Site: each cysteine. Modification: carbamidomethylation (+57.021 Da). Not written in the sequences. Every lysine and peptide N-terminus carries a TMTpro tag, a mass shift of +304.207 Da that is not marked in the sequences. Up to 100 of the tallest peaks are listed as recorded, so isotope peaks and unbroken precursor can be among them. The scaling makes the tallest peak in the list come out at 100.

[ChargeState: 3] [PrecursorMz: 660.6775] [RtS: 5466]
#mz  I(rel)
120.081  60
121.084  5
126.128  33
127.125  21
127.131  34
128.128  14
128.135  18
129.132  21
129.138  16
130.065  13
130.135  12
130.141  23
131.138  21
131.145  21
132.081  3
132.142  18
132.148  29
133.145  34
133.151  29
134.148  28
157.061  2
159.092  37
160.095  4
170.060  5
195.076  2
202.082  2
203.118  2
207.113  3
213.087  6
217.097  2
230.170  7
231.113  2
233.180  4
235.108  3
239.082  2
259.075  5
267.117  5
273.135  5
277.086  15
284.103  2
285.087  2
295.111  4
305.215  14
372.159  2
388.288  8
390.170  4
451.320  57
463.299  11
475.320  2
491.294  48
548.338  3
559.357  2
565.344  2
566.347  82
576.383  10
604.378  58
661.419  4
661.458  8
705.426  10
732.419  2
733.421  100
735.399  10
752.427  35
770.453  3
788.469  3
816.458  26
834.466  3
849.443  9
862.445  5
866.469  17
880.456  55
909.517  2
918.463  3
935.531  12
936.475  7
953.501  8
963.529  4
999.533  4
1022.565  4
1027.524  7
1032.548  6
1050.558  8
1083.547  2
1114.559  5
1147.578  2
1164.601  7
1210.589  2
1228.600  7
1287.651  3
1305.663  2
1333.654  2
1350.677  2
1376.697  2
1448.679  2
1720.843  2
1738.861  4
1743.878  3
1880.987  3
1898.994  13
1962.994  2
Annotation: [(451.320, "y1"), (566.347, "y2"), (752.427, "y3"), (866.469, "y4"), (953.501, "y5"), (491.294, "b1"), (604.378, "b2"), (733.421, "b3"), (880.456, "b4"), (1027.524, "b5"), (1114.559, "b6"), (1228.600, "b7"), (548.338, "y2-H2O"), (735.399, "y3-NH3"), (849.443, "y4-NH3"), (936.475, "y5-NH3"), (1083.547, "y6-NH3"), (816.458, "b4-CH4SO"), (862.445, "b4-H2O"), (963.529, "b5-CH4SO"), (1050.558, "b6-CH4SO"), (1164.601, "b7-CH4SO"), (1210.589, "b7-H2O"), (1350.677, "b8-CH4SO"), (463.299, "a1"), (576.383, "a2"), (705.426, "a3"), (999.533, "a5"), (202.082, "internal SN"), (207.113, "internal FS-CO"), (217.097, "internal FS-H2O"), (235.108, "internal FS"), (259.075, "internal EM[+15.9949]-H2O"), (267.117, "internal M[+15.9949]F-CO"), (277.086, "internal EM[+15.9949]"), (295.111, "internal M[+15.9949]F"), (372.159, "internal LEM[+15.9949]-H2O"), (390.170, "internal LEM[+15.9949]"), (120.081, "immonium F"), (159.092, "immonium W"), (305.215, "cleaved tag"), (126.128, "reporter ion"), (127.125, "reporter ion"), (127.131, "reporter ion"), (128.128, "reporter ion"), (128.135, "reporter ion"), (129.132, "reporter ion"), (129.138, "reporter ion"), (130.135, "reporter ion"), (130.141, "reporter ion"), (131.138, "reporter ion"), (131.145, "reporter ion"), (132.142, "reporter ion"), (132.148, "reporter ion"), (133.145, "reporter ion"), (133.151, "reporter ion"), (134.148, "reporter ion"), (121.084, "immonium F iso1"), (160.095, "immonium W iso1")]
Proposed sequence: WLEM[+15.9949]FSNWDK 99%
Elemental formula: C80[13C]14H136N16[15N]4O24S
Calculated mass: 1979.0108 Da
Precursor mass error: -0.1 ppm
Protein's organism: Rattus norvegicus
Precursor neutral mass: 1979.011 Da
Residues the ladder does not order: none

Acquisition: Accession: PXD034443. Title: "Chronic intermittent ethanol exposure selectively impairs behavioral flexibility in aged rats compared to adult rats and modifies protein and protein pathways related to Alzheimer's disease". Source organism: Rattus norvegicus. Experimental condition: material: hippocampus; time: young adult (8 weeks old at start); tmt mix: ethanol gavage and water gavage rats; fraction: 13. enzyme=trypsin. The peptides were measured on Q Exactive HF.